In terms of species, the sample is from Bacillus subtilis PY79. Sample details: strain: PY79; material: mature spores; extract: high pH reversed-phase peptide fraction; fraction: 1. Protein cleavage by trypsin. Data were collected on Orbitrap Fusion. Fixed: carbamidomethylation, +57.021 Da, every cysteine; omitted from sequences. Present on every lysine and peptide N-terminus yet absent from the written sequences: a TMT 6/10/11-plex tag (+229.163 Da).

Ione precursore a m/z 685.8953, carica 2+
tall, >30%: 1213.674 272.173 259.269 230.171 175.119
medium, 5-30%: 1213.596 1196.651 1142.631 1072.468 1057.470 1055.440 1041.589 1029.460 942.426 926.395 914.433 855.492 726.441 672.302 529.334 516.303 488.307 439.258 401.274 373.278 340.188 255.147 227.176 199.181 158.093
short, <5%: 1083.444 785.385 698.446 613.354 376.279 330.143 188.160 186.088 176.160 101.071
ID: TGQPLEVIER, very high
Mods: only the fixed ones
Precursor mass error: -0.6 ppm
Intensity explained: 31%
Cleavages seen: 5 of 9
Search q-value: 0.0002
Order taken from the database: T1-Q3, V7-E9
What each peak is: 101.07 = imm Q; 158.09 = y1-NH3; 175.12 = y1; 230.17 = tag ion; 340.19 = PLE internal; 439.26 = PLEV internal; 488.31 = a3; 516.30 = b3; 613.35 = b4; 698.45 = a5; 726.44 = b5; 855.49 = b6